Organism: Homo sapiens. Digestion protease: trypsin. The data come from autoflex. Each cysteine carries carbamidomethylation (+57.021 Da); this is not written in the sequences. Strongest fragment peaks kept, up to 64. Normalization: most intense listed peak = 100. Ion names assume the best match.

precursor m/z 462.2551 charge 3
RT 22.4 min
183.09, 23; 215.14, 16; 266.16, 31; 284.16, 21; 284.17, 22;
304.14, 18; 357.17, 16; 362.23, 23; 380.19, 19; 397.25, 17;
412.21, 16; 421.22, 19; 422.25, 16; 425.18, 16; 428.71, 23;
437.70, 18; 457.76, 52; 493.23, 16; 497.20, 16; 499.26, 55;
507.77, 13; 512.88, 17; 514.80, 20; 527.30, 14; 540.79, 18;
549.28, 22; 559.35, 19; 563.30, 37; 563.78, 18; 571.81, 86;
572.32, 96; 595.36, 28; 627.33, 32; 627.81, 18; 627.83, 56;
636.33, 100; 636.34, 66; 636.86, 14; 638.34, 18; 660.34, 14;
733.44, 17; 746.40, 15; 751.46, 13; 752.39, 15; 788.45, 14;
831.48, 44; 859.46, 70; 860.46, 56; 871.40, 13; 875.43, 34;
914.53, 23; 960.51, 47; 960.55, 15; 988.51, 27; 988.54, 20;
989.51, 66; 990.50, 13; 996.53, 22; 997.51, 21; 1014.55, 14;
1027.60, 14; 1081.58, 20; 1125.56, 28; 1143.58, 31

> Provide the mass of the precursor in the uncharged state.
Applying (m/z − 1.00728) × 3 yields 1383.743 Da.

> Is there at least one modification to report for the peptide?
No.

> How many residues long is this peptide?
It contains 11 residues.

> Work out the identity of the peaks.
{"284.17": "y2", "397.25": "y3", "595.36": "y5", "751.46": "y6", "914.53": "y7", "457.76": "y7^2", "1027.60": "y8", "571.81": "y9^2", "636.34": "y10^2", "988.51": "b8", "733.44": "y6-18", "563.30": "y9-17^2", "627.33": "y10-18^2", "627.83": "y10-17^2", "215.14": "a2", "960.51": "a8", "572.32": "y9^2 iso1"}

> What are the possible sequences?
LEDIYRPTIHK
Reliability: 99%
Alternative assignments: none